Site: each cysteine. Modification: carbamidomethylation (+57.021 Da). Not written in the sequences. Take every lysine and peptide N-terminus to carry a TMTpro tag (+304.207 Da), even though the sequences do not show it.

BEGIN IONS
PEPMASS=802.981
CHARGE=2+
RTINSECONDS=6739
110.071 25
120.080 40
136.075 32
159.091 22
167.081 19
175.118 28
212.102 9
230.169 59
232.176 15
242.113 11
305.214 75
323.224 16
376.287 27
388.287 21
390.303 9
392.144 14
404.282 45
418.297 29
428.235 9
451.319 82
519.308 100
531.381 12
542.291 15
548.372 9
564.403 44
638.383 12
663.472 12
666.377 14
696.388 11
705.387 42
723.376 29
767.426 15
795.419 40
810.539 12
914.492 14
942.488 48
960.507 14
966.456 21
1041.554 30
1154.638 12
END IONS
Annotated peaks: 120.08: immonium F, 305.21: cleaved tag, 376.29: a1, 392.14: internal DFE, 404.28: b1, 451.32: y1, 519.31: b2, 564.40: y2, 638.38: a3, 663.47: y3, 666.38: b3, 767.43: a4, 795.42: b4, 810.54: y4, 914.49: a5, 942.49: b5, 1041.55: b6, 1154.64: b7
Ranked matches:
- VDFEFVLK (prob. 0.99)
Molecular formula: C65[13C]14H123N11[15N]4O19
Monoisotopic mass: 1603.9471 Da
Matched intensity: 58%
Bond coverage: 7 of 7
Protein match: Beta-1,3-galactosyltransferase 6 (B3galt6, Q91Z92)
Location: 143-150
Precursor neutral mass: 1603.947 Da
Stretches of unproven order: none

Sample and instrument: Sample: Mus musculus. Sample details: material: chondrocytes; extract: total protein (unenriched); fraction: 11. enzyme=trypsin. MS instrument: Orbitrap Fusion Lumos.